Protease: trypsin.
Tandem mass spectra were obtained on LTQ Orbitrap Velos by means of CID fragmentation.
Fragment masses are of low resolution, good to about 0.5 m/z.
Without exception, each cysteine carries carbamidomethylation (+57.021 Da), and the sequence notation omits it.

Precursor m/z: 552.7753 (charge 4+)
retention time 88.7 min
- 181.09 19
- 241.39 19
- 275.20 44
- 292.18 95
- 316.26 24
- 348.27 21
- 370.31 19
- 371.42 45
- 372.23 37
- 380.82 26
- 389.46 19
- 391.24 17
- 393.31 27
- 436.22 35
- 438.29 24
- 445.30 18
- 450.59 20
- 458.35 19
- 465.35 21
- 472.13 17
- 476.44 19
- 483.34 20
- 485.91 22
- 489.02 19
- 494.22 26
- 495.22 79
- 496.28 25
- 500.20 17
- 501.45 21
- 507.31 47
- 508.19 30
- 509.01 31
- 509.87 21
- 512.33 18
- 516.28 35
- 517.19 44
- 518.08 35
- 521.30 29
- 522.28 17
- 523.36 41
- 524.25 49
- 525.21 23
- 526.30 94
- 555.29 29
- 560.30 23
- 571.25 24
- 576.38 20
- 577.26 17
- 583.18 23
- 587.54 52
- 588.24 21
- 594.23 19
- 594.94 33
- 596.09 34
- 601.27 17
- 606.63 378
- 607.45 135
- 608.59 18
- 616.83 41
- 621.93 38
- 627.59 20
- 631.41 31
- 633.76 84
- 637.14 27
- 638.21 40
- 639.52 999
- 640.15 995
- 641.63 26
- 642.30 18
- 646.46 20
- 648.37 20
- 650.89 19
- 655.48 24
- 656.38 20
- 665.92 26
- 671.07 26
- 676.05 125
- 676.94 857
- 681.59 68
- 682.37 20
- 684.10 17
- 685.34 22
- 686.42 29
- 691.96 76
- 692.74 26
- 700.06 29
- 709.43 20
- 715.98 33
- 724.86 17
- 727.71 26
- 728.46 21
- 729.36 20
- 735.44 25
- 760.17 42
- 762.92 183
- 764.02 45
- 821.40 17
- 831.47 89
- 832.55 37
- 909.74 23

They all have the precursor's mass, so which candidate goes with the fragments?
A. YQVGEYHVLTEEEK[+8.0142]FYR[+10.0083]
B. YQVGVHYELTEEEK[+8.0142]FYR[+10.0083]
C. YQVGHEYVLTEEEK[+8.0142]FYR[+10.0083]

Select B (YQVGVHYELTEEEK[+8.0142]FYR[+10.0083]). Ion matches (b and y): 22 for A, 25 for B and 21 for C.

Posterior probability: 0.99
Peak labels:
348.27	y2
495.22	y3
631.41	y4
762.92	y11²⁺
831.47	y12²⁺
606.63	y14³⁺
639.52	y15³⁺
292.18	b2
633.76	y15-H2O³⁺
496.28	y3 M+1